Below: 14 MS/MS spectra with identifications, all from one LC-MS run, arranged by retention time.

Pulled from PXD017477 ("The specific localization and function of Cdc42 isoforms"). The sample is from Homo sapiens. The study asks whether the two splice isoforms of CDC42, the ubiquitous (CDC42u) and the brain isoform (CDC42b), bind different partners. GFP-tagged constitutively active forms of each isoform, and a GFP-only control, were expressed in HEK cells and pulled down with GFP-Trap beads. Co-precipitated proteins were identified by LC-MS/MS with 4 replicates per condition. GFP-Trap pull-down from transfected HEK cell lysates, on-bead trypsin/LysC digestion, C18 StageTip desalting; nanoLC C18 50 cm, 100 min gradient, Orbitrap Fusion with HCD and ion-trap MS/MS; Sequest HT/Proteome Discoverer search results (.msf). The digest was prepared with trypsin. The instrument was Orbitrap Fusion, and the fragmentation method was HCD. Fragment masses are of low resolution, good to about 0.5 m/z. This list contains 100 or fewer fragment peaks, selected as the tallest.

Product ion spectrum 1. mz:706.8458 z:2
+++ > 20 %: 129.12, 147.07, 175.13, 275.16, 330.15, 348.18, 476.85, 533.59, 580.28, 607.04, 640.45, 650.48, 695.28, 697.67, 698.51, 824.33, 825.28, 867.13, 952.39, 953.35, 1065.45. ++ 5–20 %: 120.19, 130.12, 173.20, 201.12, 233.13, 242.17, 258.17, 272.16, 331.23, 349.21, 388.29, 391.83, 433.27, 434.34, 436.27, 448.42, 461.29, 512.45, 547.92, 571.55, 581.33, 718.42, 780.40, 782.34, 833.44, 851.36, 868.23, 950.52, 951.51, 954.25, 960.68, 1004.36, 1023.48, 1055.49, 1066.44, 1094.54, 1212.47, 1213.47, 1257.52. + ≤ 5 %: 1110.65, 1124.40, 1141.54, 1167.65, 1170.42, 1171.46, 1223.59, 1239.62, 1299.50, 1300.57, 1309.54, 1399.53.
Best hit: LSFLKEDSQSCR
Certainty: very likely
Next best: nothing close
Taxon: Homo sapiens | Observed mass: 1411.677 Da
Interpreted peaks: 120.19 F immonium, 173.20 a2, 175.13 y1, 201.12 b2, 330.15 b3-18, 348.18 b3, 433.27 a4, 461.29 b4, 476.85 y8^2+, 533.59 y9^2+, 580.28 y5, 581.33 y5 13C, 607.04 y10^2+, 650.48 y11^2+, 695.28 y6, 697.67 p-18^2+, 718.42 b6, 824.33 y7, 825.28 y7 13C, 833.44 b7, 952.39 y8, 953.35 y8 13C, 1065.45 y9, 1066.44 y9 13C, 1212.47 y10, 1213.47 y10 13C, 1299.50 y11, 1300.57 y11 13C

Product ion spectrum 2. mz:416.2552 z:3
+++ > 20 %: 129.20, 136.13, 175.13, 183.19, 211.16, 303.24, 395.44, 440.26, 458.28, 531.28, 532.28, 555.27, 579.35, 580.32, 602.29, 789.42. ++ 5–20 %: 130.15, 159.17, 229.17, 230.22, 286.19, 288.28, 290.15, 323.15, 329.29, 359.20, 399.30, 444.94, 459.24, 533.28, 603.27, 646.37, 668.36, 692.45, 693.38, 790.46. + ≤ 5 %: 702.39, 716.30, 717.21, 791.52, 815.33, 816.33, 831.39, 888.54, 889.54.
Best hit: (ac)-STKVPIYLKR
Certainty: near certain
Next best: nothing close
Elemental formula: C58H99N15O15 | Taxon: Homo sapiens | Observed mass: 1245.744 Da
Interpreted peaks: 136.13 Y immonium, 175.13 y1, 286.19 y2-17, 290.15 y4^2+, 303.24 y2, 359.20 b3, 395.44 y6^2+, 399.30 y3-17, 440.26 b4-18, 444.94 y7^2+, 458.28 b4, 459.24 b4 13C, 555.27 b5, 579.35 y4, 580.32 y4 13C, 668.36 b6, 692.45 y5, 693.38 y5 13C, 789.42 y6, 790.46 y6 13C, 831.39 b7, 888.54 y7, 889.54 y7 13C

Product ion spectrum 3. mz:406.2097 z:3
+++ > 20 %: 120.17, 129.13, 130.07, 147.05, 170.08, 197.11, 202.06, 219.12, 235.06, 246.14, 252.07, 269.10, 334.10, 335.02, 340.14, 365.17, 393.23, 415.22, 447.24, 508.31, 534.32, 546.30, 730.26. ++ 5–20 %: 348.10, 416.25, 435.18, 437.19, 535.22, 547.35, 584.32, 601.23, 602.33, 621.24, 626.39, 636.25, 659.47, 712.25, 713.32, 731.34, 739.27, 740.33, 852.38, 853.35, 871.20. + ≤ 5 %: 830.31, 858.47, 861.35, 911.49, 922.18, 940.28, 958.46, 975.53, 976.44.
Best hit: LNHLCGADFVK
Certainty: very likely
Next best: nothing close
Taxon: Homo sapiens | Observed mass: 1215.607 Da
Interpreted peaks: 120.17 F immonium, 129.13 y1-18, 147.05 y1, 197.11 y3^2+, 246.14 y2, 348.10 b3-17, 365.17 b3, 393.23 y3, 508.31 y4, 621.24 b6-17, 636.25 y6, 739.27 y7, 852.38 y8, 853.35 y8 13C

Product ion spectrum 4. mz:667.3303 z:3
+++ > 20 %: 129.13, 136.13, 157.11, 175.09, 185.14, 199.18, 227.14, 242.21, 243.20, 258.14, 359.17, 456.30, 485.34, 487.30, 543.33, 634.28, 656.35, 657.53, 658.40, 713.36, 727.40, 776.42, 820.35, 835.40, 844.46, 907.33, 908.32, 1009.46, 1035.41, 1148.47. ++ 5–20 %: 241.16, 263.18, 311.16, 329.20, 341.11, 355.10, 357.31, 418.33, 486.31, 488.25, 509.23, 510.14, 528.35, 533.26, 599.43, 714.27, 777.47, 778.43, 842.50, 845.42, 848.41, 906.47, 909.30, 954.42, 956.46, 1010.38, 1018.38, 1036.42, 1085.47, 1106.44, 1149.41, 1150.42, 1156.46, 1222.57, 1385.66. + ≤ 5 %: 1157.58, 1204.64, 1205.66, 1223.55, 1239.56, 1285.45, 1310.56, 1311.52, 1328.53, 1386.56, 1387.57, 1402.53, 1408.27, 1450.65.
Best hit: IRITDNMFCAGYKPGEGK
Certainty: very likely
Next best: nothing close
Taxon: Bos taurus | Observed mass: 1998.969 Da
Interpreted peaks: 129.13 y1-18, 136.13 Y immonium, 242.21 a2, 357.31 b6^2+, 418.33 y8^2+, 456.30 a4, 487.30 y5, 488.25 y5 13C, 599.43 b5, 713.36 b6, 714.27 b6 13C, 835.40 y8, 844.46 b7, 845.42 b7 13C, 906.47 y9, 1009.46 y10, 1010.38 y10 13C, 1156.46 y11, 1157.58 y11 13C, 1204.64 b11-18, 1205.66 b11-17, 1222.57 b11, 1223.55 b11 13C, 1385.66 b12, 1386.56 b12 13C

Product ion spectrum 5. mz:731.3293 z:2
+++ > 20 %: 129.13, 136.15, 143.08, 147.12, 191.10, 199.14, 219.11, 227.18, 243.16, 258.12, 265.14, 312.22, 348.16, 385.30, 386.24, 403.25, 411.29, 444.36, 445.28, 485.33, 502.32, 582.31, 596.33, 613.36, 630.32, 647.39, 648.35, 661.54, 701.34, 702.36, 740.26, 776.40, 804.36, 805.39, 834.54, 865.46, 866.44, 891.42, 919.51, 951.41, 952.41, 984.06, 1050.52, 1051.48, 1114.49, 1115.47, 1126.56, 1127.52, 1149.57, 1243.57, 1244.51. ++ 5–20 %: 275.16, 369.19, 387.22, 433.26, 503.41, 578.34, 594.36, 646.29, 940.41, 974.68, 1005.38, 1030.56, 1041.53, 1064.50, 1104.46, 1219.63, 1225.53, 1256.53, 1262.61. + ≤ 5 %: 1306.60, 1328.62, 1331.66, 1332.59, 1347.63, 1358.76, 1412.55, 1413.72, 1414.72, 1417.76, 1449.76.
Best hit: SMEYFCAQVQQK
Certainty: very likely
Next best: nothing close
Taxon: Homo sapiens | Observed mass: 1460.644 Da
Interpreted peaks: 129.13 y1-18, 136.15 Y immonium, 147.12 y1, 191.10 a2, 219.11 b2, 258.12 y2-17, 275.16 y2, 348.16 b3, 385.30 y3-18, 386.24 y3-17, 403.25 y3, 502.32 y4, 613.36 y5-17 or y10-18^2+, 630.32 y5, 701.34 y6, 804.36 y7, 805.39 y7 13C, 951.41 y8, 952.41 y8 13C, 1114.49 y9, 1115.47 y9 13C, 1225.53 y10-18, 1243.57 y10

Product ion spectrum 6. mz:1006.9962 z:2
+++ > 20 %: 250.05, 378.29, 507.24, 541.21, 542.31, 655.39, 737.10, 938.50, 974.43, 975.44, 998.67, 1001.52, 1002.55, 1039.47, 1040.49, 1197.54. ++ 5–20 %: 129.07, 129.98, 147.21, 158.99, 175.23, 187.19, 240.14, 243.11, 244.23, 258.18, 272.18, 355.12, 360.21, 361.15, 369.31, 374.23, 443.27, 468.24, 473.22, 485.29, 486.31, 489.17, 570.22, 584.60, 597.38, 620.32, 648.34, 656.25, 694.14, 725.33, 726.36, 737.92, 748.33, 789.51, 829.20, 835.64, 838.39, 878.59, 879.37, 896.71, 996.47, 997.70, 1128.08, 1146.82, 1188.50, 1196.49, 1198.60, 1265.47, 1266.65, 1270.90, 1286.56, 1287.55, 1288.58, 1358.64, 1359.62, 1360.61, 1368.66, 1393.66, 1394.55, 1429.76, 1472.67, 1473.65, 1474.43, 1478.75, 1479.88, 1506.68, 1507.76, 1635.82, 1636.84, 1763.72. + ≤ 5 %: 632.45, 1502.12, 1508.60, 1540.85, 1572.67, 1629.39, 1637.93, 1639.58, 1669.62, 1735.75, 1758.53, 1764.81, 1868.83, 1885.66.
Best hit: RVIGDNPWTPEQLEQCK
Certainty: very likely
Next best: nothing close
Taxon: Homo sapiens | Observed mass: 2011.978 Da
Interpreted peaks: 129.07 a1 or y1-18, 147.21 y1, 158.99 W immonium, 250.05 y2, 360.21 y3-18, 361.15 y3-17, 369.31 b3, 378.29 y3, 489.17 y4-18, 507.24 y4, 541.21 b5, 542.31 b5 13C, 620.32 y5, 655.39 b6, 656.25 b6 13C, 737.10 y12^2+, 748.33 y6, 879.37 y15^2+, 938.50 b8, 974.43 y8, 975.44 y8 13C, 1039.47 b9, 1040.49 b9 13C, 1265.47 b11, 1266.65 b11 13C, 1358.64 y11, 1359.62 y11 13C, 1393.66 b12, 1394.55 b12 13C, 1472.67 y12, 1473.65 y12 13C, 1478.75 a13, 1506.68 b13, 1507.76 b13 13C, 1635.82 b14, 1636.84 b14 13C, 1763.72 b15, 1764.81 b15 13C

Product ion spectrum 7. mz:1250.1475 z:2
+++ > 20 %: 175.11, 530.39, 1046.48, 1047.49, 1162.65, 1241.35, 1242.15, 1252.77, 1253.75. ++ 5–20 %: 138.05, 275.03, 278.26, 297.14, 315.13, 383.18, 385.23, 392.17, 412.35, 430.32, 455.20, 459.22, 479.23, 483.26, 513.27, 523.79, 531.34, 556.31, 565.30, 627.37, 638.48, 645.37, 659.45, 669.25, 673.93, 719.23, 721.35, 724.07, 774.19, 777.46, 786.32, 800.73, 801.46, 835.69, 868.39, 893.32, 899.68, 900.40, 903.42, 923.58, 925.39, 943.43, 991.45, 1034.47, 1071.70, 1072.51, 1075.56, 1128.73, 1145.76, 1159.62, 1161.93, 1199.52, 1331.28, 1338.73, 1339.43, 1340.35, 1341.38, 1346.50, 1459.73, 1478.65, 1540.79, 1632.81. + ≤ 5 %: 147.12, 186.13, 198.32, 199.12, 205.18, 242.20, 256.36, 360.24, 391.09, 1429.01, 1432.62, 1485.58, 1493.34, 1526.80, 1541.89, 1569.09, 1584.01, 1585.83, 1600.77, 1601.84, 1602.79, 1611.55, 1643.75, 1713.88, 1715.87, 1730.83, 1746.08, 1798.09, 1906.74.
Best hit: IIANALSSEPACLAEIEEDKARR
Certainty: very likely
Next best: nothing close
Taxon: Homo sapiens | Observed mass: 2498.280 Da
Interpreted peaks: 175.11 y1, 199.12 a2, 385.23 y3-17, 412.35 b4, 455.20 a5, 483.26 b5, 513.27 y4-17, 530.39 y4, 531.34 y4 13C, 627.37 y5-18, 645.37 y5, 800.73 y14^2+, 903.42 y7, 943.43 y17-18^2+, 1145.76 y9, 1199.52 y10-17, 1241.35 p-18^2+, 1432.62 y12, 1600.77 y14, 1601.84 y14 13C

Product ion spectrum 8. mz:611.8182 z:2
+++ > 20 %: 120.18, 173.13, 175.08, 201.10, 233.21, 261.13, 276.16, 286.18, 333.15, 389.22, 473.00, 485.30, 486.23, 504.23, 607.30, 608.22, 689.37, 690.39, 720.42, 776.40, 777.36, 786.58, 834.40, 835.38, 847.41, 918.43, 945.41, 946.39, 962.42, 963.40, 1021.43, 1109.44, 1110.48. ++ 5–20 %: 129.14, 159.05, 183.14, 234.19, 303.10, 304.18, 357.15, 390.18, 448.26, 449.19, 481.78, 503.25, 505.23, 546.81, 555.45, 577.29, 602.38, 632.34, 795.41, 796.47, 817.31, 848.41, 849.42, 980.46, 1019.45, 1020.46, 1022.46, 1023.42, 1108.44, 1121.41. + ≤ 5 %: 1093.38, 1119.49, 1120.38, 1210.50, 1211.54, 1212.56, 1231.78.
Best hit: IFQNLCDITR
Certainty: very likely
Next best: nothing close
Taxon: Homo sapiens | Observed mass: 1221.622 Da
Interpreted peaks: 120.18 F immonium, 175.08 y1, 233.21 a2, 261.13 b2, 276.16 y2, 389.22 y3 or b3, 481.78 y8^2+, 485.30 b4-18, 503.25 b4, 504.23 y4, 505.23 y4 13C, 555.45 y9^2+, 607.30 y5, 608.22 y5 13C, 720.42 y6, 817.31 b7-17, 834.40 y7, 835.38 y7 13C, 962.42 y8, 963.40 y8 13C, 1109.44 y9, 1110.48 y9 13C

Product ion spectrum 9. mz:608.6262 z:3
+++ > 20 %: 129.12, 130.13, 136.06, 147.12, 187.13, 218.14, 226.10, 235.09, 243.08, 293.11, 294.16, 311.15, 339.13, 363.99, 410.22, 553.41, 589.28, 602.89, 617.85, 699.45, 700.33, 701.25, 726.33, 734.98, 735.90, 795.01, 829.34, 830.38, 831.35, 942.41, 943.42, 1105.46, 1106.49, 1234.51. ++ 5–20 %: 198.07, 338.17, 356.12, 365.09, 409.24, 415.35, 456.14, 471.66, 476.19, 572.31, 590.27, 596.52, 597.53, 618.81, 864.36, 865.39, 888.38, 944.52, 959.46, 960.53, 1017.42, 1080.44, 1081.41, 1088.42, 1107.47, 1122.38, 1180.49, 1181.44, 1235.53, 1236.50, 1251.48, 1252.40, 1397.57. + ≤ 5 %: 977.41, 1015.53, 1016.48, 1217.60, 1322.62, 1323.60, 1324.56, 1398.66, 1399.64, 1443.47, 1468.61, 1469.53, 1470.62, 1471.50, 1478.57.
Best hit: QNIAYEYLCHLEEAK
Certainty: very likely
Next best: nothing close
Taxon: Homo sapiens | Observed mass: 1822.857 Da
Interpreted peaks: 129.12 y1-18, 136.06 Y immonium, 147.12 y1, 218.14 y2, 243.08 b2, 338.17 b3-18, 339.13 b3-17, 356.12 b3, 409.24 b4-18, 415.35 y7^2+, 471.66 y8^2+, 476.19 y4, 553.41 y9^2+, 572.31 b5-18 or y5-17, 589.28 y5, 602.89 p-18^3+, 617.85 y10^2+, 699.45 y11^2+, 701.25 b6-18, 726.33 y6, 734.98 y12^2+, 795.01 b13-18^2+, 829.34 y7, 830.38 y7 13C, 864.36 b7-18, 865.39 b7-18 13C, 942.41 y8, 943.42 y8 13C, 977.41 b8-18, 1080.44 b9-18, 1081.41 b9-18 13C, 1088.42 y9-17, 1105.46 y9, 1106.49 y9 13C, 1234.51 y10, 1397.57 y11, 1398.66 y11 13C, 1468.61 y12, 1469.53 y12 13C

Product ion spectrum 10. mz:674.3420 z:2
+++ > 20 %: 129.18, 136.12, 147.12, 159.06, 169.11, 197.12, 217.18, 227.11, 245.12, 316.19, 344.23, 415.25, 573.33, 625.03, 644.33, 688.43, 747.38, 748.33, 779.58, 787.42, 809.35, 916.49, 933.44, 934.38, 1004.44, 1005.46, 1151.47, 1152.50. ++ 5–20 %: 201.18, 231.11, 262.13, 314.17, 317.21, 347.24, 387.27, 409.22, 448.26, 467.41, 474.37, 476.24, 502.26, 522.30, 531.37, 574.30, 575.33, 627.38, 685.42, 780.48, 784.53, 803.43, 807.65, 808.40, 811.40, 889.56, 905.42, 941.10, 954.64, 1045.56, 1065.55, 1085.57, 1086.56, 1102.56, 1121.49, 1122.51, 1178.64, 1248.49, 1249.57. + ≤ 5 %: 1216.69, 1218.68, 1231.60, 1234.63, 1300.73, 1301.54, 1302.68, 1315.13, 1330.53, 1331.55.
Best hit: VPFAWCAPESLK
Certainty: very likely
Next best: nothing close
Taxon: Homo sapiens | Observed mass: 1346.669 Da
Interpreted peaks: 129.18 y1-18, 147.12 y1, 159.06 W immonium, 169.11 a2, 197.12 b2, 316.19 a3, 344.23 b3, 347.24 y3, 387.27 a4, 415.25 b4, 467.41 y8^2+, 476.24 y4, 573.33 y5, 574.30 y5 13C, 625.03 y11^2+, 644.33 y6, 747.38 y7, 748.33 y7 13C, 933.44 y8, 934.38 y8 13C, 1004.44 y9, 1005.46 y9 13C, 1151.47 y10, 1152.50 y10 13C, 1231.60 y11-17, 1248.49 y11

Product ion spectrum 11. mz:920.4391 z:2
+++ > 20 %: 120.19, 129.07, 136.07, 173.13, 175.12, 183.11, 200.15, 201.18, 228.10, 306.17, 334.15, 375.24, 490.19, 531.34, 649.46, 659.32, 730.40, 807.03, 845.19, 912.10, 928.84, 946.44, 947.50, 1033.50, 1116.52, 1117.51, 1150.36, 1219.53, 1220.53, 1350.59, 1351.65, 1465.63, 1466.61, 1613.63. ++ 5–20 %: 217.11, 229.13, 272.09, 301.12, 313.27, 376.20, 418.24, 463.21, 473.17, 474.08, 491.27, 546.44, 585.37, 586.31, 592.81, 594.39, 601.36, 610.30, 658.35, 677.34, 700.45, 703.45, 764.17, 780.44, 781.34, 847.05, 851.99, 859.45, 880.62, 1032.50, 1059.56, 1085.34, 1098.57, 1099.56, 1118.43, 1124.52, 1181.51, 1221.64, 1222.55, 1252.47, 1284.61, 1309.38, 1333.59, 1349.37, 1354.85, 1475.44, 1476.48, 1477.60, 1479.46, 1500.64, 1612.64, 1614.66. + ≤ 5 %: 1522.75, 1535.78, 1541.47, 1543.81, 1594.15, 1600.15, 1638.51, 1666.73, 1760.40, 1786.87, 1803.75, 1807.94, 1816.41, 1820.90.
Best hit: NLFDMCGISEAQLKDR
Certainty: very likely
Next best: nothing close
Taxon: Homo sapiens | Observed mass: 1838.864 Da
Interpreted peaks: 120.19 F immonium, 175.12 y1, 200.15 a2, 228.10 b2, 272.09 y2-18, 375.24 b3, 418.24 y3, 473.17 b4-17, 490.19 b4, 491.27 b4 13C, 531.34 y4, 610.30 y11^2+, 659.32 y5, 730.40 y6, 764.17 b7-17, 807.03 y14^2+, 859.45 y7, 946.44 y8, 947.50 y8 13C, 1059.56 y9, 1098.57 y10-18, 1116.52 y10, 1117.51 y10 13C, 1181.51 b11, 1219.53 y11, 1220.53 y11 13C, 1309.38 b12, 1333.59 y12-17, 1350.59 y12, 1351.65 y12 13C, 1465.63 y13, 1466.61 y13 13C, 1522.75 a14, 1612.64 y14

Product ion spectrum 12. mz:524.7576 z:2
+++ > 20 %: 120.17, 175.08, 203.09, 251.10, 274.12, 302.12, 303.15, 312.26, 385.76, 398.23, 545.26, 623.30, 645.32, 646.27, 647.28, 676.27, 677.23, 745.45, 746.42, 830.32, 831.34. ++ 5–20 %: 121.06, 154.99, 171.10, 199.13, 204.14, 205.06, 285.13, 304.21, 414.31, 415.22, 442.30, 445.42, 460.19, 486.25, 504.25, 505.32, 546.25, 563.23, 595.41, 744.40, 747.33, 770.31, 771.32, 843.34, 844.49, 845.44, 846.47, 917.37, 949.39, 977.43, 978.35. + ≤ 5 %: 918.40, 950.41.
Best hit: VCVTNVEER
Certainty: very likely
Next best: nothing close
Taxon: Homo sapiens | Observed mass: 1047.501 Da
Interpreted peaks: 175.08 y1 or a2, 203.09 b2, 274.12 a3, 302.12 b3, 415.22 y3-18, 646.27 y5, 745.45 b7, 949.39 y8, 950.41 y8 13C

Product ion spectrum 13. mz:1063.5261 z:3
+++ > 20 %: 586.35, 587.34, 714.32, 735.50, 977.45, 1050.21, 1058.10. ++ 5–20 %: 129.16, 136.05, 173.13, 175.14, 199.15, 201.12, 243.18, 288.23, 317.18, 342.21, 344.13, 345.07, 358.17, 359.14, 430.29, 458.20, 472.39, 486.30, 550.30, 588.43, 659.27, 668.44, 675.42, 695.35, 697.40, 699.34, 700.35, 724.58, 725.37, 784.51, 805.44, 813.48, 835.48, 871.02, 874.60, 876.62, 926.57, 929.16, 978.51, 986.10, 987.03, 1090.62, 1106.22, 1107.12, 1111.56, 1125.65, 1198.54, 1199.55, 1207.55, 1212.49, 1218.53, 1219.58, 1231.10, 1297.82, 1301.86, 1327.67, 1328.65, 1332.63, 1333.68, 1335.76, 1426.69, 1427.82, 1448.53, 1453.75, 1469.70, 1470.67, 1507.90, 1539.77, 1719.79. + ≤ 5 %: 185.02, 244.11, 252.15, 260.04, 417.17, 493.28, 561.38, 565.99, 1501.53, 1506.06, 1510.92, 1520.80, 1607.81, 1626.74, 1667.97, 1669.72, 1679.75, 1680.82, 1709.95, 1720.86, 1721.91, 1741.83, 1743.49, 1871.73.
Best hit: SIRDYIQESENIASLHNQITACDAVLER
Certainty: very likely
Next best: nothing close
Taxon: Homo sapiens | Observed mass: 3187.556 Da
Interpreted peaks: 136.05 Y immonium, 173.13 a2, 175.14 y1, 201.12 b2, 417.17 y3, 472.39 b4, 587.34 y5, 588.43 y5 13C, 668.44 b11^2+, 735.50 y13^2+, 805.44 y7, 835.48 y15^2+, 871.02 y16^2+, 876.62 y8 or b7, 929.16 b16^2+, 977.45 y9, 978.51 y9 13C, 986.10 b17^2+, 1050.21 b18^2+, 1090.62 y10, 1218.53 y11, 1219.58 y11 13C, 1301.86 b23^2+, 1332.63 y12, 1333.68 y12 13C, 1335.76 b11, 1469.70 y13, 1470.67 y13 13C, 1507.90 b27^2+, 1669.72 y15, 1719.79 b15, 1720.86 b15 13C

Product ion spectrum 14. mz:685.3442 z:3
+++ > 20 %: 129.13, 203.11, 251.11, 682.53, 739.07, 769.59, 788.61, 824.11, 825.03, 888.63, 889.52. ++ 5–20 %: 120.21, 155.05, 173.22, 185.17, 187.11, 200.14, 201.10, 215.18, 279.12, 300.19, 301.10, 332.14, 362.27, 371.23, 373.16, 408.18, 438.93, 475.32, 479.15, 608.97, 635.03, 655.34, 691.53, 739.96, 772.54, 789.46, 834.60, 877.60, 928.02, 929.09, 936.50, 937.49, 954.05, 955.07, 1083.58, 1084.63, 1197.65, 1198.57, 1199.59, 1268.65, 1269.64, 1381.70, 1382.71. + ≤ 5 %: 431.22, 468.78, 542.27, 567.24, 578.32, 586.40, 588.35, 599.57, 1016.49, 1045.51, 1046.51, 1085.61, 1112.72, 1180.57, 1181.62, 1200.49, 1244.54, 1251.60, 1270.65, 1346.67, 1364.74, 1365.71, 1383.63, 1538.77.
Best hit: FMEAVIFSLYNYASSRR
Certainty: near certain
Next best: nothing close
Elemental formula: C94H140N24O26S | Taxon: Homo sapiens | Observed mass: 2053.011 Da
Interpreted peaks: 120.21 F immonium, 251.11 a2, 279.12 b2, 408.18 b3, 479.15 b4, 578.32 b5, 608.97 y10^2+, 682.53 y11^2+, 691.53 b6, 739.07 y12^2+, 788.61 y13^2+, 824.11 y14^2+, 888.63 y15^2+, 954.05 y16^2+, 1016.49 y8, 1346.67 y11-17